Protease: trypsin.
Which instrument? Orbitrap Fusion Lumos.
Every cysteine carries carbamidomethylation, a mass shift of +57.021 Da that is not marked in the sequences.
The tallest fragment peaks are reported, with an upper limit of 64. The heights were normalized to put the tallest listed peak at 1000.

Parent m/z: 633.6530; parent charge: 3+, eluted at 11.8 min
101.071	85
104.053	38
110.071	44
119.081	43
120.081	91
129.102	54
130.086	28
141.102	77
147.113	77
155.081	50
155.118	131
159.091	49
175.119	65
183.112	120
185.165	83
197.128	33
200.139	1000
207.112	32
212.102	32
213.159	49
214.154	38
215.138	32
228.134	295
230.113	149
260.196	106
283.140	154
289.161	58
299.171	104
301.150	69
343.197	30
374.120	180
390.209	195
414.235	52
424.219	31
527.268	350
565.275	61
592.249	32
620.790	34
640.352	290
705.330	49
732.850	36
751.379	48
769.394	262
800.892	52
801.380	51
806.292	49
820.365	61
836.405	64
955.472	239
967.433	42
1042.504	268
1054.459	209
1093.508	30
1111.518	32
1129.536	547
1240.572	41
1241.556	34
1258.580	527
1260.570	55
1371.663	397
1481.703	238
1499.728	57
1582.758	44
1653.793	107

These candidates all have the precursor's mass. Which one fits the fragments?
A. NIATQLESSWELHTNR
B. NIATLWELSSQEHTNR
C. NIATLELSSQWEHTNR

(A)
In terms of matched b and y ions, the counts are 17 for A, 9 for B and 9 for C.

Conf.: 0.99
Peaks accounted for: Imm-Q 101.071; Imm-H 110.071; Imm-W 159.091; y1 175.119; a2 200.139; internal TQ-H2O 212.102; b2 228.134; internal TQ 230.113; internal ATQ-H2O 283.140; y2 289.161; b3 299.171; internal ATQ 301.150; internal TQL 343.197; y3 390.209; internal IATQ 414.235; y4 527.268; y9(2+) 565.275; y10-H2O(2+) 620.790; y5 640.352; y6-H2O 751.379; y6 769.394; y13(2+) 800.892; y14(2+) 836.405; y7 955.472; y8 1042.504; y9-H2O 1111.518; y9 1129.536; y10-H2O 1240.572; y10 1258.580; y11 1371.663; y12-H2O 1481.703; y12 1499.728; y13-H2O 1582.758; y14-H2O 1653.793